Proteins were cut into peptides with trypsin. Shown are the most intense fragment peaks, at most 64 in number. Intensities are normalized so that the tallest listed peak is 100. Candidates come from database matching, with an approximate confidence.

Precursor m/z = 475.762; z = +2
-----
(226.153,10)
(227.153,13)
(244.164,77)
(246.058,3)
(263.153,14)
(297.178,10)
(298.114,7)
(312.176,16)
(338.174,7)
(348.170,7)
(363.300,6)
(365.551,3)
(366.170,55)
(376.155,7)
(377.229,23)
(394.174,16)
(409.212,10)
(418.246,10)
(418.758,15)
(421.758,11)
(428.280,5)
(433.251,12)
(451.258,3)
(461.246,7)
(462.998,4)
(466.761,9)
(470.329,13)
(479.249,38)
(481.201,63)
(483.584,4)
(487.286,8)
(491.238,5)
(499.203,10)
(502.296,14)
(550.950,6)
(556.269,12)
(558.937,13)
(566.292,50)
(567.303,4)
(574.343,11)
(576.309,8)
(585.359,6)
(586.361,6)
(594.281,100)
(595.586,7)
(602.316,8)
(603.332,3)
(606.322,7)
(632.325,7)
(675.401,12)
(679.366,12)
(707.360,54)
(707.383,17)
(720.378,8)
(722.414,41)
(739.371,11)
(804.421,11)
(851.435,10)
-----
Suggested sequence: DIHDLIPK 0.99
Chemical formula: C43H71N11O13 | Calculated monoisotopic mass: 949.5233 Da | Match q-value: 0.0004 | Neutral mass: 949.509 Da | Order not shown by the fragments: none
What each peak is: 226.153: y2-18; 227.153: y4-17(2+); 244.164: y2; 338.174: a3; 348.170: b3-18; 366.170: b3; 418.246: y7(2+); 466.761: precursor-18(2+); 470.329: y4; 481.201: b4; 566.292: a5; 585.359: y5; 594.281: b5; 707.360: b6; 722.414: y6; 804.421: b7